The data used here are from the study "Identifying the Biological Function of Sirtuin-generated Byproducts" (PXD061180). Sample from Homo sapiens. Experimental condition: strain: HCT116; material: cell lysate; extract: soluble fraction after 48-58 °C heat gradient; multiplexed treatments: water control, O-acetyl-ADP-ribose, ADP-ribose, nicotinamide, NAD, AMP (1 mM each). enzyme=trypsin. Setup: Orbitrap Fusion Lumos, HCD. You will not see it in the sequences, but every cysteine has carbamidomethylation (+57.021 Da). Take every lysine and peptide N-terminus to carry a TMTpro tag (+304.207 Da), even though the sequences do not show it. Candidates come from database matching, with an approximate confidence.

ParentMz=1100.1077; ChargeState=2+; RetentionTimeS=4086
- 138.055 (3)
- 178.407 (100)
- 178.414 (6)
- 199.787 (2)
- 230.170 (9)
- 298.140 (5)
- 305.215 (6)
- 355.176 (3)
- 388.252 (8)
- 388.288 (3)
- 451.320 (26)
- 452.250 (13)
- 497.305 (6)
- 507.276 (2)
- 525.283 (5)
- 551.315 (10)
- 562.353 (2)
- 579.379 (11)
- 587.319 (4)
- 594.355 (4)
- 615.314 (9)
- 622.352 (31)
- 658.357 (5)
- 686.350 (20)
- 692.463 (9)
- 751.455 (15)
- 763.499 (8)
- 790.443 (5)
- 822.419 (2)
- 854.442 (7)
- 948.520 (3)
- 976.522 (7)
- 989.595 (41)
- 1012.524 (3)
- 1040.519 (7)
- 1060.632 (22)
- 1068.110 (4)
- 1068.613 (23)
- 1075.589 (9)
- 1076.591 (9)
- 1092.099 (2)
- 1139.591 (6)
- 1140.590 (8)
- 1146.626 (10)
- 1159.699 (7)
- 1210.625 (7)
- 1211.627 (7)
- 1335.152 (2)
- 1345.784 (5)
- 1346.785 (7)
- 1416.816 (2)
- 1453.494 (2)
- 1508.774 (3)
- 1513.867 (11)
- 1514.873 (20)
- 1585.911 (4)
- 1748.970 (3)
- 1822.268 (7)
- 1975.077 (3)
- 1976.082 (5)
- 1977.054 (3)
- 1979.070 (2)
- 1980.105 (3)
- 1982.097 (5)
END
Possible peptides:
1. M(+15.99)YAPAWVAPEALQK [0.99]
Molecular formula: C90[13C]14H161N19[15N]4O26S; Calculated monoisotopic mass: 2198.2055 Da; Mass error: -2.1 ppm; Cleavages seen: 12 of 13; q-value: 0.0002; Species: Homo sapiens; Observed mass: 2198.201 Da; Order not shown by the fragments: P9-E10
Explained peaks:
298.14: int. APE
305.22: tag ion
355.18: int. PAW
451.32: y1
452.25: b1
525.28: int. PAWVA
551.32: b2-CH4SO
562.35: y2-NH3
579.38: y2
587.32: a2
615.31: b2
622.35: b3-CH4SO
658.36: a3
686.35: b3
692.46: y3
763.50: y4
790.44: b5-CH4SO
854.44: b5
976.52: b6-CH4SO
989.60: y6
1012.52: a6
1040.52: b6
1060.63: y7
1068.11: precursor-CH4SO²⁺
1075.59: b7-CH4SO
1076.59: b7-CH4SO M+1
1139.59: b7
1140.59: b7 M+1
1146.63: b8-CH4SO
1159.70: y8
1210.63: b8
1211.63: b8 M+1
1345.78: y9
1346.79: y9 M+1
1416.82: y10
1513.87: y11
1514.87: y11 M+1